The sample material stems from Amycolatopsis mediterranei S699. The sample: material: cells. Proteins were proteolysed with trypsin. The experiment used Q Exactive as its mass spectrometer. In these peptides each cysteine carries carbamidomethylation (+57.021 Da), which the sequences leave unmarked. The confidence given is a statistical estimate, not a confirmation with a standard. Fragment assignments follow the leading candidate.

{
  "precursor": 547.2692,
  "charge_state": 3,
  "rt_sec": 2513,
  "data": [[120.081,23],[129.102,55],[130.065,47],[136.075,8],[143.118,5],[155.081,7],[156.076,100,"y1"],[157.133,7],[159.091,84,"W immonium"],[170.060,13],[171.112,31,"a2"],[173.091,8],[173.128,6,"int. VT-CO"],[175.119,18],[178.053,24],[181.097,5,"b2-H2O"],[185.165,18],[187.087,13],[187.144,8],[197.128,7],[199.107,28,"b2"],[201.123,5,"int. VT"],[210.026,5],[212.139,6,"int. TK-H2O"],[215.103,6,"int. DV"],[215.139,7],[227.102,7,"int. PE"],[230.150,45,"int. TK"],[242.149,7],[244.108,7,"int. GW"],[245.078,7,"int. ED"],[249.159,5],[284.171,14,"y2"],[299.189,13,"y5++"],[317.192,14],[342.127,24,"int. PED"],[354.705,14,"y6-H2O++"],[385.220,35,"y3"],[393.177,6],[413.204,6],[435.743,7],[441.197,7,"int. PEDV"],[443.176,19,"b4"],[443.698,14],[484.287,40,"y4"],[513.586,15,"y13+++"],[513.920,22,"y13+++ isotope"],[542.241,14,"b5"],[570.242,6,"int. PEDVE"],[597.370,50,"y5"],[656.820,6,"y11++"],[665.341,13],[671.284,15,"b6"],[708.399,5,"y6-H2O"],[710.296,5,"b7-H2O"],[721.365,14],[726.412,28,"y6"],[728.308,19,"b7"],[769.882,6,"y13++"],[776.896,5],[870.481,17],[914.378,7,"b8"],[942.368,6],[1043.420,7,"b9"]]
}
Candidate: TPEDVEGWELVTKH, probability 0.99
Precursor error: -1.9 ppm
Explained intensity: 65%
Bonds covered: 13 of 13
Species: Amycolatopsis mediterranei
Precursor neutral mass: 1638.786 Da
Order not shown by the fragments: none